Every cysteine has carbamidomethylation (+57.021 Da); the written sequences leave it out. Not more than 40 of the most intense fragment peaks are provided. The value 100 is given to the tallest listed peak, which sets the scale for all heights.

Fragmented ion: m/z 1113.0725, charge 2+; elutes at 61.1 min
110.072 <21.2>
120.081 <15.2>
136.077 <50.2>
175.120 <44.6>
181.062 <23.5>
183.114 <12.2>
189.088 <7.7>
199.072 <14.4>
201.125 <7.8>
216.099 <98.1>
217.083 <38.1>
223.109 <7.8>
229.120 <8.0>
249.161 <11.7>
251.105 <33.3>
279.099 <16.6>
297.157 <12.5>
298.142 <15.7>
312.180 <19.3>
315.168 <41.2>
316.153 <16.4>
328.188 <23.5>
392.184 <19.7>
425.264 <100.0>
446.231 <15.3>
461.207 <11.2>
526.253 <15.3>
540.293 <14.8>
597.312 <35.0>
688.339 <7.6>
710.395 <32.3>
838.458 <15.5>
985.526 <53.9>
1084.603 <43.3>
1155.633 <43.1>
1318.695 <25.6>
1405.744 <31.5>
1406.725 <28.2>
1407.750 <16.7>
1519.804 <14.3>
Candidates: {"SQVLDYLSYAVFQLGDLHR via the M+1 peak": 0.85}
PTMs: none | Organism: Homo sapiens | Order taken from the database: S1-Q2, L4-S8
Peak annotations:
| m/z | ion |
|---|---|
| 175.120 | y1 +R |
| 312.180 | y2 +H |
| 425.264 | y3 +L |
| 540.293 | y4 +D |
| 597.312 | y5 +G |
| 710.395 | y6 +L |
| 838.458 | y7 +Q |
| 985.526 | y8 +F |
| 1084.603 | y9 +V |
| 1155.633 | y10 +A |
| 1318.695 | y11 +Y |
| 216.099 | b2 +SQ |
| 315.168 | b3 +V |
| 199.072 | b2-NH3 |
| 297.157 | b3-H2O |
| 298.142 | b3-NH3 |
| 526.253 | b5-NH3 |
| 688.339 | b6-H2O |
| 183.114 | int LS-H2O |
| 201.125 | int LS |
| 223.109 | int SY-CO |
| 229.120 | int LD |
| 251.105 | int SY |
| 279.099 | int DY |
| 328.188 | int VLD |
| 392.184 | int LDY |
| 110.072 | H immonium |
| 120.081 | F immonium |
| 136.077 | Y immonium |

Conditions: Sample organism: Homo sapiens. Cleaved with trypsin. Fragmented using HCD.